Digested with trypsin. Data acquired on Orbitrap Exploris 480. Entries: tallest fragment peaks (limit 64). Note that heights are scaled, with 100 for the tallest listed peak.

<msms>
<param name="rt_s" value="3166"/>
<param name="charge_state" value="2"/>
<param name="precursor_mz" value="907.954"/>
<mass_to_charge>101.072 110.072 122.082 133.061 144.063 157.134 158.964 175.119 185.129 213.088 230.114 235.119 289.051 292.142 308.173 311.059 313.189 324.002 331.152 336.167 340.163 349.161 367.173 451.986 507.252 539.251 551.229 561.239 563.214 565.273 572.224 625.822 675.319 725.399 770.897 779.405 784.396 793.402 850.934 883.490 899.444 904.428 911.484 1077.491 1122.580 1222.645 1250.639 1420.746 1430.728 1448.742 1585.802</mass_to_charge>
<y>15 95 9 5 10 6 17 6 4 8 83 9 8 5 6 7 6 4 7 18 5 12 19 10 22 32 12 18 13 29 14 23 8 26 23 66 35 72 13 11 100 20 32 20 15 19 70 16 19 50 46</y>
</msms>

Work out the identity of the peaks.
- 101.07: imm. Q
- 110.07: imm. H
- 133.06: y1
- 157.13: a2
- 185.13: b2
- 213.09: y2-NH3
- 230.11: y2
- 235.12: int(HP)
- 313.19: b3
- 336.17: int(PTH)
- 340.16: int(PNQ)
- 349.16: y3-H2O
- 367.17: y3
- 565.27: y5
- 625.82: b10^2
- 675.32: y6-H2O
- 725.40: b6
- 784.40: b13-H2O^2
- 793.40: b13^2
- 883.49: a7
- 899.44: prec-NH3^2
- 904.43: y8
- 911.48: b7
- 1122.58: b9
- 1222.65: a10
- 1250.64: b10
- 1420.75: a12
- 1430.73: b12-H2O
- 1448.74: b12
- 1585.80: b13

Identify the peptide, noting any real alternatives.
LAQQQRWPNQPTHPN
Certainty: confident, 99%

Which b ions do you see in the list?
b2, b3, b6, b7, b9, b10, b12 and b13.

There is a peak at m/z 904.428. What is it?
Peak m/z 904.428 -> y8: the last 8 residues (PNQPTHPN), charge 1+.